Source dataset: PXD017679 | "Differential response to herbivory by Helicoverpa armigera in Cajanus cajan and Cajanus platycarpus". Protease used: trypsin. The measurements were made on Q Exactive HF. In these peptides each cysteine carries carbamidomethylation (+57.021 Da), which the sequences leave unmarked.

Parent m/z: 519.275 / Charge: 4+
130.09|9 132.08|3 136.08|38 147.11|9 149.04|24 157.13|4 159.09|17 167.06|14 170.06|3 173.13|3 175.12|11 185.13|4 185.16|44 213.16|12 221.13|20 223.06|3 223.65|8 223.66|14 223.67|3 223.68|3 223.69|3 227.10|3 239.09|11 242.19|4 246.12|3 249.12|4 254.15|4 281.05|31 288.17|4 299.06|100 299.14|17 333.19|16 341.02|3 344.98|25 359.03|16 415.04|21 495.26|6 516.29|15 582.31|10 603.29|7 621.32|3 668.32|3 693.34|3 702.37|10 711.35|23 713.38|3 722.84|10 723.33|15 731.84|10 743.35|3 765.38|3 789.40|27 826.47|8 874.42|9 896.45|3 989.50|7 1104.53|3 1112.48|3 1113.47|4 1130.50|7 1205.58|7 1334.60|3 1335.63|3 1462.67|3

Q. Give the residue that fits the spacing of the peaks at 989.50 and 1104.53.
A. The two peaks differ by 115.03; this matches aspartate (D), residue mass 115.03.

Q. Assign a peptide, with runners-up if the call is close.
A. VLASLKQETDEERLEWK
Conf.: firm, 99%

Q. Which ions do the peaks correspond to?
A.
130.09  y1-17
147.11  y1
159.09  W immonium
185.16  a2
213.16  b2
333.19  y2
495.26  y7^2
603.29  y9^2
621.32  y15^3
722.84  y11-18^2
723.33  y11-17^2
731.84  y11^2
989.50  y7
1104.53  y8
1205.58  y9
1334.60  y10
1462.67  y11

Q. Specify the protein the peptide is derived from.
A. Tripeptidyl-peptidase 2 (KK1_016535, A0A151T4Q0), residues 1086 to 1102.

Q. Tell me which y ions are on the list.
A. y1, y2, y7, y8, y9, y10, y11 and y15.